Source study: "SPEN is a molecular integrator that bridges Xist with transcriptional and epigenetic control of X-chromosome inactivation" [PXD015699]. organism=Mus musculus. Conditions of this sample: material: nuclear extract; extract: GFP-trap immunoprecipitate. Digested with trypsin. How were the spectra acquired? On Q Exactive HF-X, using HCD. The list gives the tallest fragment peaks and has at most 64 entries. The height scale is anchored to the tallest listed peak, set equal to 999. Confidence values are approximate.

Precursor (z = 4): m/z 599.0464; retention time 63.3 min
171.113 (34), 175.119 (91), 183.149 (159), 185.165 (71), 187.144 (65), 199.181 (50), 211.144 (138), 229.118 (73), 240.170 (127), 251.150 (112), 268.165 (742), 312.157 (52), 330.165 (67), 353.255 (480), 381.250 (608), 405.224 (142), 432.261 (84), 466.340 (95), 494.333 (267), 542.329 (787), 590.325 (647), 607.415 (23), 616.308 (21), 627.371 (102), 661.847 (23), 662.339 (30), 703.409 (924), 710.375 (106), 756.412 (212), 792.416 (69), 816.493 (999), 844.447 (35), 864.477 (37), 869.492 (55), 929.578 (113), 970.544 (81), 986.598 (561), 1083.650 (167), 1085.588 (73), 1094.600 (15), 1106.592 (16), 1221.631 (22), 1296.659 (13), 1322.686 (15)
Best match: HLPGPGGNDEPTDLEELEKFAK (confidence 90%)
Mods: none; Elemental formula: C105H161N27O37; Calculated monoisotopic mass: 2392.1547 Da; Precursor mass error: +0.8 ppm; Intensity explained: 6%; Bond coverage: 8 of 21; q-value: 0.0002; From protein: POU domain, class 2, transcription factor 3 (Pou2f3, P31362); Location: 168-189
Identified fragments:
171.113 34 ?
175.119 91 ?
183.149 159 ?
185.165 71 ?
187.144 65 ?
199.181 50 ?
211.144 138 ?
229.118 73 ?
240.170 127 ?
251.150 112 b2
268.165 742 ?
312.157 52 ?
330.165 67 ?
353.255 480 ?
381.250 608 ?
405.224 142 b4
432.261 84 ?
466.340 95 ?
494.333 267 ?
542.329 787 ?
590.325 647 ?
607.415 23 ?
616.308 21 b7
627.371 102 ?
661.847 23 y11²⁺
662.339 30 ?
703.409 924 ?
710.375 106 y12²⁺
756.412 212 ?
792.416 69 ?
816.493 999 ?
844.447 35 ?
864.477 37 y7
869.492 55 ?
929.578 113 ?
970.544 81 ?
986.598 561 ?
1083.650 167 ?
1085.588 73 ?
1094.600 15 ?
1106.592 16 y9
1221.631 22 y10
1296.659 13 ?
1322.686 15 y11
Probable co-eluting peptide: IPGIIISASAVR (2+), giving 175.12 y1, 211.14 b2, 268.17 b3, 381.25 b4, 494.33 b5, 590.33 y6, 607.42 b6, 703.41 y7, 816.49 y8, 929.58 y9, 986.60 y10, 1083.65 y11